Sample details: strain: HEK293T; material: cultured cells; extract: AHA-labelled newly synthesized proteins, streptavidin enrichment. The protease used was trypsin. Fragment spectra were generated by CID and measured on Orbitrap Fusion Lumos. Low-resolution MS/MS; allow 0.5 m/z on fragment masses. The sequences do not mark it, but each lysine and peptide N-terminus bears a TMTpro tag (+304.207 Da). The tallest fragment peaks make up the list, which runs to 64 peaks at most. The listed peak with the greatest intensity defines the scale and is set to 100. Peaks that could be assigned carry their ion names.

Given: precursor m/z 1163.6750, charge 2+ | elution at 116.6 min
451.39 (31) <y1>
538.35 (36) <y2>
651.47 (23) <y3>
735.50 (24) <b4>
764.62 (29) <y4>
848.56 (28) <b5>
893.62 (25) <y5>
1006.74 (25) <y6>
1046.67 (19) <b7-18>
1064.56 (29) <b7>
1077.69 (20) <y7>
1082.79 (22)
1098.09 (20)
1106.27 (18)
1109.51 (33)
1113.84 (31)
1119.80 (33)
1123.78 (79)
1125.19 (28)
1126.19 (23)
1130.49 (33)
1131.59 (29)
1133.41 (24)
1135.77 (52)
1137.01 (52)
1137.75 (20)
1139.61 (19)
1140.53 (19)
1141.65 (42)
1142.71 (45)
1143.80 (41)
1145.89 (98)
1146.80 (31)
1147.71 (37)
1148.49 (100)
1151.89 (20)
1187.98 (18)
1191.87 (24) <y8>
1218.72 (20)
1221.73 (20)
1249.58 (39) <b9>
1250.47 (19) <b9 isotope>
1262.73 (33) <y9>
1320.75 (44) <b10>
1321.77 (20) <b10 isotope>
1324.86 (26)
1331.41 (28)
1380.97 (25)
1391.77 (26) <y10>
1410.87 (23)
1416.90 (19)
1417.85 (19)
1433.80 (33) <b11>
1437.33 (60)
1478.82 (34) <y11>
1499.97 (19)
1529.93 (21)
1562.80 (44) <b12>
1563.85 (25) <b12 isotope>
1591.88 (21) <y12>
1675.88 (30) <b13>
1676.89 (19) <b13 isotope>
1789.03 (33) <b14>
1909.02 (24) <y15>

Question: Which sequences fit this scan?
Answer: ITSELSEANALELLSK (99%)

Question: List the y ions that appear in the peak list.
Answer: y1, y2, y3, y4, y5, y6, y7, y8, y9, y10, y11, y12 and y15.

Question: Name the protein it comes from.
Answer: Telomere-associated protein RIF1 (RIF1, Q5UIP0), residues 88 to 103.

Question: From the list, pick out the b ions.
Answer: b4, b5, b7, b9, b10, b11, b12, b13 and b14.

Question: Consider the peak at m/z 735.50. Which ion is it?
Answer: At m/z 735.50: b4, corresponding to the first 4 residues (ITSE), charge 1+.